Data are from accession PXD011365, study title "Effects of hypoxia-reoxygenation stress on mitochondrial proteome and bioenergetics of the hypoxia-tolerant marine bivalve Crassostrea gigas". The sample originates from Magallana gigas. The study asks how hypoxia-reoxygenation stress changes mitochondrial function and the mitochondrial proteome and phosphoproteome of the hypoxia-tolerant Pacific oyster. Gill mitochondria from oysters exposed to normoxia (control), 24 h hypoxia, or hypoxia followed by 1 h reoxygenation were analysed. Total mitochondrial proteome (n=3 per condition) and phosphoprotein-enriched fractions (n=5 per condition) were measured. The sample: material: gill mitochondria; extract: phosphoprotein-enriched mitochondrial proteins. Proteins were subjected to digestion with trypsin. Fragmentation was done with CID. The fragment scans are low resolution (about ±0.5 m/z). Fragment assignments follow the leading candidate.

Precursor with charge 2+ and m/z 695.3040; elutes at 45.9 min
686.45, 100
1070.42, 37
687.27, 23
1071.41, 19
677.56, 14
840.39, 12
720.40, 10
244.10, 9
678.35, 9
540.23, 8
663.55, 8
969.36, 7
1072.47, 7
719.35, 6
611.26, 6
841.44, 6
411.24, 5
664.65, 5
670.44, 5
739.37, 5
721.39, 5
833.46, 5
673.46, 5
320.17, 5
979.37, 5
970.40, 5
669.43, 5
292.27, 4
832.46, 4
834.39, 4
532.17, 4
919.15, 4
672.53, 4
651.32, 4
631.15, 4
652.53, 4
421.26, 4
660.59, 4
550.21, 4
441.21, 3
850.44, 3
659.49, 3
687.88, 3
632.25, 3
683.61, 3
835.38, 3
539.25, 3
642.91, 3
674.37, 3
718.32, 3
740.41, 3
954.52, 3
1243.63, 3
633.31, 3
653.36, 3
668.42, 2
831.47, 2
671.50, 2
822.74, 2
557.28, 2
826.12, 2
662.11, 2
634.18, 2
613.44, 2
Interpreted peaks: 320.17 -> b(2), 411.24 -> y(3), 532.17 -> b(4)-H2O, 540.23 -> y(4), 550.21 -> b(4), 611.26 -> y(5), 651.32 -> b(5), 686.45 -> prec-H2O++, 739.37 -> y(6), 740.41 -> y(6) 13C, 840.39 -> y(7), 841.44 -> y(7) 13C, 850.44 -> b(7), 969.36 -> y(8), 970.40 -> y(8) 13C, 979.37 -> b(8), 1070.42 -> y(9), 1071.41 -> y(9) 13C
Candidate sequences:
- [Carbamidomethyl]-MMTETQAEYTK (likely)
Observed mass: 1388.593 Da